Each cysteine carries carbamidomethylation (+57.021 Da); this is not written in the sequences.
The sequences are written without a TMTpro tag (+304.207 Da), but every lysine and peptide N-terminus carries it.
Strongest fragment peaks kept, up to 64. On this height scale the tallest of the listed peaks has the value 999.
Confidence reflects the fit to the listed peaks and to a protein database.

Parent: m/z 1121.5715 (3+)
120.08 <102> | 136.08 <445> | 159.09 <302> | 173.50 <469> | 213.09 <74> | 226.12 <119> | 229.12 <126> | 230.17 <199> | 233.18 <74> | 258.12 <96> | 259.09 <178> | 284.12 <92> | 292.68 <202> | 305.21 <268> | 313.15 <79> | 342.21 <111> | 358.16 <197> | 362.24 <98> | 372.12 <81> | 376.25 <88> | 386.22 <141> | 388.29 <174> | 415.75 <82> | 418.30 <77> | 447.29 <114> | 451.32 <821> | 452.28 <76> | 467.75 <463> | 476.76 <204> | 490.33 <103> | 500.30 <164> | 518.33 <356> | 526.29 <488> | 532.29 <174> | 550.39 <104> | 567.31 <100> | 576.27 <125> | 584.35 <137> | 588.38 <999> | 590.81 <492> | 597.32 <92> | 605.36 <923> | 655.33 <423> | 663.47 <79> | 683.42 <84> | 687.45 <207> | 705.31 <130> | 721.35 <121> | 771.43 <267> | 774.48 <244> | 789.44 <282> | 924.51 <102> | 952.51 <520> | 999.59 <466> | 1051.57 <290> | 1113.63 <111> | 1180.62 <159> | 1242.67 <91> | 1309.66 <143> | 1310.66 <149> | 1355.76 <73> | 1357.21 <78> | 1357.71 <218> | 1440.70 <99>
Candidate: GGVSPSYVEEMYFAWLENPQSVHK
Assignment confidence: secure
Alternative assignments: none found
PTMs: only the fixed ones | Molecular formula: C142[13C]14H230N32[15N]4O44S | Theoretical neutral mass: 3361.6938 Da | Error: -0.3 ppm | Share of listed intensity explained: 61% | Bonds covered: 17 of 23 | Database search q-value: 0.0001 | Protein: 2-oxoglutarate dehydrogenase-like, mitochondrial (Ogdhl, D3ZQD3) | Order not fixed by the main ion series: G2-V3, P5-S6, Y12-W15, P19-Q20
Peak labels:
120.08 <102> = F immonium | 136.08 <445> = Y immonium | 159.09 <302> = W immonium | 173.50 <469> = unknown | 213.09 <74> = unknown | 226.12 <119> = PQ internal | 229.12 <126> = VE internal | 230.17 <199> = unknown | 233.18 <74> = unknown | 258.12 <96> = AW internal | 259.09 <178> = EE internal | 284.12 <92> = unknown | 292.68 <202> = unknown | 305.21 <268> = intact tag | 313.15 <79> = PQS internal | 342.21 <111> = unknown | 358.16 <197> = VEE internal | 362.24 <98> = b1 | 372.12 <81> = unknown | 376.25 <88> = unknown | 386.22 <141> = unknown | 388.29 <174> = unknown | 415.75 <82> = unknown | 418.30 <77> = unknown | 447.29 <114> = unknown | 451.32 <821> = y1 | 452.28 <76> = unknown | 467.75 <463> = unknown | 476.76 <204> = unknown | 490.33 <103> = a3 | 500.30 <164> = y6^2 | 518.33 <356> = b3 | 526.29 <488> = unknown | 532.29 <174> = unknown | 550.39 <104> = unknown | 567.31 <100> = unknown | 576.27 <125> = PSYVE internal | 584.35 <137> = unknown | 588.38 <999> = y2 | 590.81 <492> = unknown | 597.32 <92> = unknown | 605.36 <923> = b4 | 655.33 <423> = unknown | 663.47 <79> = unknown | 683.42 <84> = unknown | 687.45 <207> = y3 | 705.31 <130> = PSYVEE internal | 721.35 <121> = unknown | 771.43 <267> = unknown | 774.48 <244> = y4 | 789.44 <282> = b6 | 924.51 <102> = a7 | 952.51 <520> = b7 | 999.59 <466> = y6 | 1051.57 <290> = b8 | 1113.63 <111> = y7 | 1180.62 <159> = b9 | 1242.67 <91> = y8 | 1309.66 <143> = b10 | 1310.66 <149> = b10 13C | 1355.76 <73> = y9 | 1357.21 <78> = unknown | 1357.71 <218> = unknown | 1440.70 <99> = b11

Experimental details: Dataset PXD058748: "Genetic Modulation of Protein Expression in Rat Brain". organism=Rattus norvegicus. Sample details: material: whole brain. Cleaved with trypsin. Note that the data were acquired on Orbitrap Fusion with HCD fragmentation.